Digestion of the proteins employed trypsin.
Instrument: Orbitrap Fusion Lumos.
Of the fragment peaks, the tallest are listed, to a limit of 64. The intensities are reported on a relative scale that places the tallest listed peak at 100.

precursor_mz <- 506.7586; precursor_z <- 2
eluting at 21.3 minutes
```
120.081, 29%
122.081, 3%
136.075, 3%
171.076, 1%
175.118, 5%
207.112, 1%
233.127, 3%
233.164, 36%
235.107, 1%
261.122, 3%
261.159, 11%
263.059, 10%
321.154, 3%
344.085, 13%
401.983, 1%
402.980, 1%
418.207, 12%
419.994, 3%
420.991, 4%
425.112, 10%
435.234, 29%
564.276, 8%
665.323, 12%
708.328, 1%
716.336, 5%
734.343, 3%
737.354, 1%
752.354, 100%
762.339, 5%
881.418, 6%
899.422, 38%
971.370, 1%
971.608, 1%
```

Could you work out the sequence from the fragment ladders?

With a charge of 2+, the precursor at m/z 506.7586 amounts to 1011.503 Da as a neutral molecule.

The y-ion series, read from the C-terminus, with a start of 19.018 (water plus a proton):
y1 175.118: +156.100 = R
y3 435.234: +260.116 = possibly L/I + M(+15.99), or P + Y (order not shown)
y4 564.276: +129.042 = E
y5 665.323: +101.047 = T
y6 752.354: +87.031 = S
y7 899.422: +147.068 = F
Spacing between the final y ion and MH+: 113.09 = L/I

Reading, N- to C-terminus: LFSTE(260.116 Da)R (unresolved stretches are given as masses). Mass does not tell L from I, so L stands for either.

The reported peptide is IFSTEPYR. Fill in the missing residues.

The gap of 260.116 is PY, calculated 260.116.
Total: 1011.503 Da calculated, 1011.503 Da from the precursor.

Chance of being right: 0.99
Fragment ions: [(175.118, "y1"), (435.234, "y3"), (564.276, "y4"), (665.323, "y5"), (752.354, "y6"), (899.422, "y7"), (261.159, "b2"), (321.154, "y2-NH3"), (418.207, "y3-NH3"), (734.343, "y6-H2O"), (881.418, "y7-H2O"), (233.164, "a2"), (207.112, "int. FS-CO"), (233.127, "int. PY-CO"), (235.107, "int. FS"), (261.122, "int. PY"), (120.081, "Imm-F"), (136.075, "Imm-Y")]